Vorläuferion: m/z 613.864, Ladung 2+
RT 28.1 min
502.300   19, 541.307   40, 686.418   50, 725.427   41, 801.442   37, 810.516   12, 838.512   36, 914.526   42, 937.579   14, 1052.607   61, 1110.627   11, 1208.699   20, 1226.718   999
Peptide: VGRIDAILVDR [99%]
Intensity explained: 99%
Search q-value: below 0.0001
From protein: L-cystine-binding protein TcyJ (tcyJ, P0AEM9)
Position in protein: 188-198
Species: Escherichia coli
Order not fixed by the main ion series: V1-R3, A6-I7
Annotated peaks:
502.300   19 y4+, 541.307   40 b5+, 686.418   50 y6+, 725.427   41 b7+, 801.442   37 y7+, 810.516   12 a8+, 838.512   36 b8+, 914.526   42 y8+, 937.579   14 b9+, 1052.607   61 b10+, 1110.627   11 y10-NH3+, 1208.699   20 n/a, 1226.718   999 parent+

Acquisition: The study's record names Saccharomyces cerevisiae and Escherichia coli str. K-12 substr. W3110. Recorded for this sample: extract: newly synthesised protein eluate (amino acid-blocked streptavidin beads). The enzyme used for digestion was trypsin. Recorded on Bruker Daltonics timsTOF series.